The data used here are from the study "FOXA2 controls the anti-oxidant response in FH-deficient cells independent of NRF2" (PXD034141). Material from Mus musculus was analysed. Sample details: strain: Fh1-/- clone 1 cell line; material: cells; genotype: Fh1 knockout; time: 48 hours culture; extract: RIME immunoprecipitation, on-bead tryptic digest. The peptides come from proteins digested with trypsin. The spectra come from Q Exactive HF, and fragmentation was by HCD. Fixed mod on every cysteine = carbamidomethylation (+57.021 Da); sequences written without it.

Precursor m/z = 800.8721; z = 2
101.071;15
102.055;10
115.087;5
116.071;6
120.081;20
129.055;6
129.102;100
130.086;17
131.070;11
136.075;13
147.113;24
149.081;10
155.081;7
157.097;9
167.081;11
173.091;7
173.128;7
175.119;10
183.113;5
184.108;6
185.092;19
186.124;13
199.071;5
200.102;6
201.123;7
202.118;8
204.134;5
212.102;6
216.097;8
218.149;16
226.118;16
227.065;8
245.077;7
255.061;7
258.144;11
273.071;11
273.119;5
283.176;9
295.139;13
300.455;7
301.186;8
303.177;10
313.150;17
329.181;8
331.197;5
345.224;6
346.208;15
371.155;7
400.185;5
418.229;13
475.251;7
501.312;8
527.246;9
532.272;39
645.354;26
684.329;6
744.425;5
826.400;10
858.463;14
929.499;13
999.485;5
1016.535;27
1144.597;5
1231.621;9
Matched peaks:
147.113	y(1) +K
346.208	y(3) +AQ
475.251	y(4) +E
532.272	y(5) +G
645.354	y(6) +L
744.425	y(7) +V
858.463	y(8) +N
929.499	y(9) +A
1016.535	y(10) +S
1144.597	y(11) +Q
1231.621	y(12) +S
273.071	b(2) +[+42.0106]-DD
129.102	y(1)-H2O
130.086	y(1)-NH3
258.144	y(2)-NH3
329.181	y(3)-NH3
255.061	b(2)-H2O
245.077	a(2)
273.119	internal-SAN
295.139	internal-PSQ-H2O
313.150	internal-PSQ
400.185	internal-PSQS
101.071	imm(Q)
102.055	imm(E)
Putative IDs:
1. [+42.0106]-DDPSQSANVLGEAQK, 85%
2. something else, 15%
Precursor mass error: -5.0 ppm | Backbone bonds with an ion: 12 of 14 | Taxon: Staphylococcus aureus | Residues the ladder does not order: D1-D2, A13-Q14